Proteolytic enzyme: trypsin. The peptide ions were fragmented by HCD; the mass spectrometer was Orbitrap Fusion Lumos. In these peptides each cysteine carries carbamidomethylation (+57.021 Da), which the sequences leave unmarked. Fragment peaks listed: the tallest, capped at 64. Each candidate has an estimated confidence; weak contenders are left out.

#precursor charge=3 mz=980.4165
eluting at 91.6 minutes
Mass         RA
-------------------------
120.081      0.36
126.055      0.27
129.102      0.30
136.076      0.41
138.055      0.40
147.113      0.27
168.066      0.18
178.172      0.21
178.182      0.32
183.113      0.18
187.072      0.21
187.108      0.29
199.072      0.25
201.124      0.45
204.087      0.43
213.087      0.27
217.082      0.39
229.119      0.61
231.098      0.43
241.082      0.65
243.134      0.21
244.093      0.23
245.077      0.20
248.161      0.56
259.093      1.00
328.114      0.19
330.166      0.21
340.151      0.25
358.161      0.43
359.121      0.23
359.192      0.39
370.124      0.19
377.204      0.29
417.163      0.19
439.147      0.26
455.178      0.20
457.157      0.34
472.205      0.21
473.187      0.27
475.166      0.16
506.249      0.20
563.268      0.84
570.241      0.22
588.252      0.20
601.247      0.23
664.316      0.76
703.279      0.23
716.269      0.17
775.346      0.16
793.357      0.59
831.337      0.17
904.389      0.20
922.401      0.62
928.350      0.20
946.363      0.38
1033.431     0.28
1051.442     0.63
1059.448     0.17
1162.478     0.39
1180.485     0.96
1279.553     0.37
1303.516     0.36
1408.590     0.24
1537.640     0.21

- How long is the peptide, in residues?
  Residues: 25.

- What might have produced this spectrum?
  EQ[Deamidated]SELDQDLEDVEEVEEEETGEETK (0.95)

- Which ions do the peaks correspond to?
    259.093 b2
  1180.485 y10
  563.268 y5
  664.316 y6
  241.082 b2-H2O
  1051.442 y9
  922.401 y8
  229.119 internal LD
  793.357 y7
  248.161 y2
  201.124 internal LD-CO
  358.161 internal ELD
  231.098 a2
  359.192 y3-H2O
  217.082 internal Q[Deamidated]S
  1162.478 y10-H2O
  946.363 b8
  1279.553 y11
  1303.516 b11
  457.157 b4-H2O
  129.102 y1-H2O
  377.204 y3
  1033.431 y9-H2O
  473.187 internal DLED
  147.113 y1
  199.072 internal Q[Deamidated]S-H2O
  340.151 internal ELD-H2O
  1408.590 y12
  359.121 internal DQD
  703.279 b6
  244.093 internal DQ
  570.241 b5-H2O
  243.134 internal EL
  187.072 internal GE
  472.205 internal LDQD
  1537.640 y13
  330.166 internal SEL
  245.077 internal ED
  904.389 y8-H2O
  506.249 y4
  928.350 b8-H2O
  588.252 b5
  328.114 b3-H2O
  417.163 internal EETG
  831.337 b7
  1059.448 b9
  475.166 b4
  775.346 y7-H2O

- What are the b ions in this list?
  b2, b4, b5, b6, b7, b8, b9 and b11.